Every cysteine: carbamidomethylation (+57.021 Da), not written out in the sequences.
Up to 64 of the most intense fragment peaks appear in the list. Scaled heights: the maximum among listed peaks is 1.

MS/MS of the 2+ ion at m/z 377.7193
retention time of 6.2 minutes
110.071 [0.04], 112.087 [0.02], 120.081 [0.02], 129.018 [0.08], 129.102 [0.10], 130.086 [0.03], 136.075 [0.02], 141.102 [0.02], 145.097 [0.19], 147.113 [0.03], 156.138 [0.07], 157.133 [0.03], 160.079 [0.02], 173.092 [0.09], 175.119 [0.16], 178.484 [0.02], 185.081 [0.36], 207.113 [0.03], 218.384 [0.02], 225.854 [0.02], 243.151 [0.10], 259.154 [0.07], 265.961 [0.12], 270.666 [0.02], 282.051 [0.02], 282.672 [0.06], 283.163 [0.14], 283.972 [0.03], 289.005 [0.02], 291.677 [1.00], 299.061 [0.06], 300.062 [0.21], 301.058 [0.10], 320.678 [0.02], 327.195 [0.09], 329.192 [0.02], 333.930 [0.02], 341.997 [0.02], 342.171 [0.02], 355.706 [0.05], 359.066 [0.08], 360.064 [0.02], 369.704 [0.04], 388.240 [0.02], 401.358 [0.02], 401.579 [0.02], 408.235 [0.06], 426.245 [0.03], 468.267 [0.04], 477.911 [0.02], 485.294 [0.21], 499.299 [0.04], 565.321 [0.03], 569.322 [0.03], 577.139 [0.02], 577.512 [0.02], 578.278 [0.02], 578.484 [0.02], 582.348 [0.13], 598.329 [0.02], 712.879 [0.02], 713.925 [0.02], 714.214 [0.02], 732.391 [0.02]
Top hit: TAPPGRR
Reliability: 0.95
Mods: none
Molecular formula: C31H55N13O9
Monoisotopic mass: 753.4246 Da
Share of listed intensity explained: 51%
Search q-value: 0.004
Stretches of unproven order: G5-R6
What each peak is:
Imm-R-NH3: 112.087
a2: 145.097
b2: 173.092
y1: 175.119
y4^2+: 243.151
y5-NH3^2+: 283.163
y5^2+: 291.677
y6^2+: 327.195
y3: 388.240
int. PPGR: 408.235
y4-NH3: 468.267
y4: 485.294
y5-NH3: 565.321
y5: 582.348

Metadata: This one is from Phaffia rhodozyma. Sample conditions: strain: CBS 6938; material: cells; time: 12 h culture; extract: K-ε-GG ubiquitin remnant peptide enrichment. Proteins were digested with trypsin. Fragmentation by HCD; spectra measured on Q Exactive HF-X.